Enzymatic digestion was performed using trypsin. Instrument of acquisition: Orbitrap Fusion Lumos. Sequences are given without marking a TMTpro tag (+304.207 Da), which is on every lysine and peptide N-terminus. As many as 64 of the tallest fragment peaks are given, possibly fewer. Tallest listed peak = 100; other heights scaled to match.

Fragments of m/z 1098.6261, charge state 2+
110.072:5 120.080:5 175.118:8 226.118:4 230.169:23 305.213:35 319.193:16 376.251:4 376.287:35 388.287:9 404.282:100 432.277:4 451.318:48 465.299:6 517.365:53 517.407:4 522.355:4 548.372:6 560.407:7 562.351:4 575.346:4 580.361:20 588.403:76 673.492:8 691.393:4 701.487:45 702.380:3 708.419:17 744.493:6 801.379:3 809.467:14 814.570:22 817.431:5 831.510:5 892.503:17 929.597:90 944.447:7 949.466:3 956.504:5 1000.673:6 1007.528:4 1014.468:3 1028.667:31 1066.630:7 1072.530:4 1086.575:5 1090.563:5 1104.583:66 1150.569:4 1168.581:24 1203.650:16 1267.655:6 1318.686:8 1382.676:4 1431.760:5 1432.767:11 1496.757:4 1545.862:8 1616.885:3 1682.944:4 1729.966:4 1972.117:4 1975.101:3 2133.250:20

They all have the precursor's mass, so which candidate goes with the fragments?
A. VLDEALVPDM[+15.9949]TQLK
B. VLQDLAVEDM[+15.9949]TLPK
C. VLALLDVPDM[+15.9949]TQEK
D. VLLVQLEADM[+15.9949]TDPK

Which one? C, VLALLDVPDM[+15.9949]TQEK. The counts of b and y ions that match are 3 for A, 4 for B, 16 for C and 4 for D.

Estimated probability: 99%
Explained peaks: 451.318 (y1) | 580.361 (y2) | 708.419 (y3) | 809.467 (y4) | 956.504 (y5) | 1168.581 (y7) | 1267.655 (y8) | 1382.676 (y9) | 404.282 (b1) | 517.365 (b2) | 588.403 (b3) | 701.487 (b4) | 814.570 (b5) | 929.597 (b6) | 1028.667 (b7) | 1616.885 (b12) | 562.351 (y2-H2O) | 691.393 (y3-NH3) | 892.503 (y5-CH4SO) | 1007.528 (y6-CH4SO) | 1104.583 (y7-CH4SO) | 1150.569 (y7-H2O) | 1203.650 (y8-CH4SO) | 1318.686 (y9-CH4SO) | 1431.760 (y10-CH4SO) | 376.287 (a1) | 560.407 (a3) | 673.492 (a4) | 1000.673 (a7) | 1066.630 (prec-CH4SO++) | 305.213 (tag ion)